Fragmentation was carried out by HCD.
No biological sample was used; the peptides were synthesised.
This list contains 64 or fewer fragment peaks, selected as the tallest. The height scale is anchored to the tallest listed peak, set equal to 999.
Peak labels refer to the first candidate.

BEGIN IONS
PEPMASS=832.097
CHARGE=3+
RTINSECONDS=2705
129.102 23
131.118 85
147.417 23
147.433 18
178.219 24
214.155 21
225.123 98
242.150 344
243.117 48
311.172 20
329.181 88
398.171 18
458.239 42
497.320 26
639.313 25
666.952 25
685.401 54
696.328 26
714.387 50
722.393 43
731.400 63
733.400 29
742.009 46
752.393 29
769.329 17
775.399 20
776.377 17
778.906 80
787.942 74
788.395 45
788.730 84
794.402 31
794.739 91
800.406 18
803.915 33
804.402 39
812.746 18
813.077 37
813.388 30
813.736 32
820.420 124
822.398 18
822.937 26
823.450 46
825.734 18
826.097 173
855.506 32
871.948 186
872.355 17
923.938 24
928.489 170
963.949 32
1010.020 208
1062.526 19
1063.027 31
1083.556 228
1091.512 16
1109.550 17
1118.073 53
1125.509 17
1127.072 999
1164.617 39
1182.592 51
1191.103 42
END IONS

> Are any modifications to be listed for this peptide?
No, nothing to report.

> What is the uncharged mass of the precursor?
Using (m/z − 1.00728) × 3, the mass is 2493.269 Da.

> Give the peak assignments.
[(497.320, "y4"), (685.401, "y6"), (855.506, "y8"), (714.387, "y12 2+"), (778.906, "y13 2+"), (871.948, "y14 2+"), (928.489, "y15 2+"), (1010.020, "y16 2+"), (1083.556, "y17 2+"), (1127.072, "y18 2+"), (1191.103, "y19 2+"), (794.402, "y19 3+"), (242.150, "b2"), (329.181, "b3"), (639.313, "b5"), (752.393, "b6"), (129.102, "y1-H2O"), (1118.073, "y18-H2O 2+"), (1182.592, "y19-NH3 2+"), (225.123, "b2-NH3"), (311.172, "b3-H2O"), (458.239, "b4-H2O"), (214.155, "a2"), (826.097, "precursor-H2O 3+"), (398.171, "internal SFY")]

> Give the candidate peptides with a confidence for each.
LQSFYLWEWEEKGISTPRPK (prob. 0.99)